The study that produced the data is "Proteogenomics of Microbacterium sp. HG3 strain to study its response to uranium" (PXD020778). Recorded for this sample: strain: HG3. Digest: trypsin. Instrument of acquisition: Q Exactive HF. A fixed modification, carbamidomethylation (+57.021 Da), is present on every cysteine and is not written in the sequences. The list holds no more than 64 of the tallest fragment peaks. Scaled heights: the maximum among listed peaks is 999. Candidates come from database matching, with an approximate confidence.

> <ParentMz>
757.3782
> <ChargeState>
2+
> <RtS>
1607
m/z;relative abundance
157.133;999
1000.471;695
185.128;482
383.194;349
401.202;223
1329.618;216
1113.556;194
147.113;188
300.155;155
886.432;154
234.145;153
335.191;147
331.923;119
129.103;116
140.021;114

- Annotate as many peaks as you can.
  147.113	y1
234.145	y2
335.191	y3
886.432	y8
1000.471	y9
1113.556	y10
1329.618	y12
185.128	b2
300.155	b3
401.202	b4
129.103	y1-H2O
383.194	b4-H2O
157.133	a2

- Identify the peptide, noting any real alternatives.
  ALDTLNDEGHLTSK
Probability: 99%

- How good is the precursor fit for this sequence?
  Error in ppm: -0.1 (calculated m/z 757.3783).

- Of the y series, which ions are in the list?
  y1, y2, y3, y8, y9, y10 and y12.

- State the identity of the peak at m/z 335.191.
  mz=335.191; ion=y3; description=the last 3 residues (TSK), charge 1+

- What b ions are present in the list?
  b2, b3 and b4.